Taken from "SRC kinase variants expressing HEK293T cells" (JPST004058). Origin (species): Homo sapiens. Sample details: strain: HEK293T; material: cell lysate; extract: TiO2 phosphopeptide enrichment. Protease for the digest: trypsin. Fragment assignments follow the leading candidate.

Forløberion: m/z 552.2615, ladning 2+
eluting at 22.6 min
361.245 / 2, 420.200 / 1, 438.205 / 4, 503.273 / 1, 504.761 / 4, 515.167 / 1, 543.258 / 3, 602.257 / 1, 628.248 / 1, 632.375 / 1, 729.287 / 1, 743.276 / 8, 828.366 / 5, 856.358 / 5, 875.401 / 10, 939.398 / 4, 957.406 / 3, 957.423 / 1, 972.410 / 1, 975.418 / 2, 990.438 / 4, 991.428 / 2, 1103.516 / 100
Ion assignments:
361.245 → y3+ +ITK
632.375 → y5+ +RD
875.401 → y6+ +Y(ph)
438.205 → y6++
990.438 → y7+ +D
628.248 → b4+
743.276 → b5+ +D
856.358 → b6+ +I
957.406 → b7+ +T
972.410 → y7-H2O+
939.398 → b7-H2O+
828.366 → a6+
503.273 → prec-H3PO4++
543.258 → prec-H2O++
1103.516 → prec+
515.167 → int(DY(ph)R)
Call: LDY(ph)RDITK 99%
Modifications: phosphorylation on Y3; Theoretical neutral mass: 1102.5060 Da; Mass error: +2.2 ppm; Backbone bonds with an ion: 7 of 7; Protein: Zinc finger protein 638 (ZNF638, Q14966); Species: Homo sapiens; Stretches of unproven order: none